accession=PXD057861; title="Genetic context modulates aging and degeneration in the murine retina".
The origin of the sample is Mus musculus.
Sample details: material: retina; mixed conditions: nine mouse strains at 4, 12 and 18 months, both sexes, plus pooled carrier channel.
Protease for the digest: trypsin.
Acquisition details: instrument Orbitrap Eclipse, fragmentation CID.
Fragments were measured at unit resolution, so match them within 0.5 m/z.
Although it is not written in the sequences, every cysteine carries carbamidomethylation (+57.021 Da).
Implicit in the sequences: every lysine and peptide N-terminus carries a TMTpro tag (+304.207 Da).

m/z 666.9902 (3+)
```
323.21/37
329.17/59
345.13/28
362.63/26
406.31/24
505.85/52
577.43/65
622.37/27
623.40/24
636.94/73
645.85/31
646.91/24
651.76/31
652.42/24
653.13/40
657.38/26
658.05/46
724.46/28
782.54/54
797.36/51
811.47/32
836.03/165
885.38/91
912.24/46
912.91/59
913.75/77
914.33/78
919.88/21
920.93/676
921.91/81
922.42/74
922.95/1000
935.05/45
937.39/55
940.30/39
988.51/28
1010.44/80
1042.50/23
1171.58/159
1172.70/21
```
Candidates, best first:
* TGNFSCASACGPRPGR (90%)
Elemental formula: C75[13C]7H132N26[15N]2O26S2
Precursor mass error: +0.2 ppm
Explained intensity: 22%
Protein match: Keratin type II (Krt83, Q61726)
Precursor neutral mass: 1997.949 Da
Residues whose order the peaks leave open: G2-N3, C6-A7, S8-R13, P14-G15
Peak annotations:
```
323.21/37 (unknown)
329.17/59 (y3)
345.13/28 (unknown)
362.63/26 (unknown)
406.31/24 (b1)
505.85/52 (unknown)
577.43/65 (b3)
622.37/27 (y6-NH3)
623.40/24 (unknown)
636.94/73 (unknown)
645.85/31 (unknown)
646.91/24 (unknown)
651.76/31 (unknown)
652.42/24 (unknown)
653.13/40 (unknown)
657.38/26 (unknown)
658.05/46 (unknown)
724.46/28 (b4)
782.54/54 (unknown)
797.36/51 (y15(2+))
811.47/32 (b5)
836.03/165 (b13(2+))
885.38/91 (unknown)
912.24/46 (unknown)
912.91/59 (b15(2+))
913.75/77 (unknown)
914.33/78 (unknown)
919.88/21 (unknown)
920.93/676 (unknown)
921.91/81 (unknown)
922.42/74 (unknown)
922.95/1000 (unknown)
935.05/45 (unknown)
937.39/55 (unknown)
940.30/39 (unknown)
988.51/28 (unknown)
1010.44/80 (y10-H2O)
1042.50/23 (b7)
1171.58/159 (y11-NH3)
1172.70/21 (y11-NH3 13C)
```